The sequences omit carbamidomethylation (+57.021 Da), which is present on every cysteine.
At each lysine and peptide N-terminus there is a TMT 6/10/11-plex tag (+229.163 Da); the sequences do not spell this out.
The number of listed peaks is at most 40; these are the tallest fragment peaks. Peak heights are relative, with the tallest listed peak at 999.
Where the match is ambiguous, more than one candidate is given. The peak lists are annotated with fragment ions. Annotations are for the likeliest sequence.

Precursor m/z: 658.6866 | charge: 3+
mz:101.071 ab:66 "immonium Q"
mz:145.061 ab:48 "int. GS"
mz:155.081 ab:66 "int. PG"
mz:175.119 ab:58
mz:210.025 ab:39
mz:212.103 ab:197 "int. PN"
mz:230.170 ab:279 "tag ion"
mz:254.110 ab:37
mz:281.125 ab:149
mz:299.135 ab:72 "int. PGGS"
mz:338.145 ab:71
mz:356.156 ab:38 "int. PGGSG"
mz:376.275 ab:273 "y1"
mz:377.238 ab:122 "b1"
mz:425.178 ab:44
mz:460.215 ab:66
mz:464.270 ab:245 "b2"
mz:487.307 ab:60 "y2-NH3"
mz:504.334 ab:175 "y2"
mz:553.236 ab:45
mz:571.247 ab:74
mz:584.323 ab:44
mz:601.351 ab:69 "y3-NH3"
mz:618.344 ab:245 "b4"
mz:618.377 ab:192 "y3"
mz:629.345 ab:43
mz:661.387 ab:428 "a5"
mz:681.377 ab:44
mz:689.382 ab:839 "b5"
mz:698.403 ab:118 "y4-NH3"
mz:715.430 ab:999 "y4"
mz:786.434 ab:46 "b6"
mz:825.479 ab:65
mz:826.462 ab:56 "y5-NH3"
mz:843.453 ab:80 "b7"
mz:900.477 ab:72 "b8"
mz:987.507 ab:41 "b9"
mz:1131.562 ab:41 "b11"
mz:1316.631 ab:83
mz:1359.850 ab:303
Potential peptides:
1. FSPGAPGGSGSQPNQK	99%
Mods: only the fixed ones | Elemental formula: C80[13C]8H138N22[15N]2O27 | Precursor error: +0.4 ppm | Matched intensity: 81% | Protein: Zyxin (ZYX, Q15942) | Position in protein: 280-295 | Species: Homo sapiens | Neutral mass: 1973.038 Da

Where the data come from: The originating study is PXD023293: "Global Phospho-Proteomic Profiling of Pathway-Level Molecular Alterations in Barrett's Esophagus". Origin (species): Homo sapiens. Experimental condition: material: esophageal biopsy; multiplexed: Barrett's esophagus, paired adjacent normal and non-Barrett's control biopsies. The protease used was trypsin. Acquired on Q Exactive HF-X. Note that fragments of known charge are reported as if singly charged.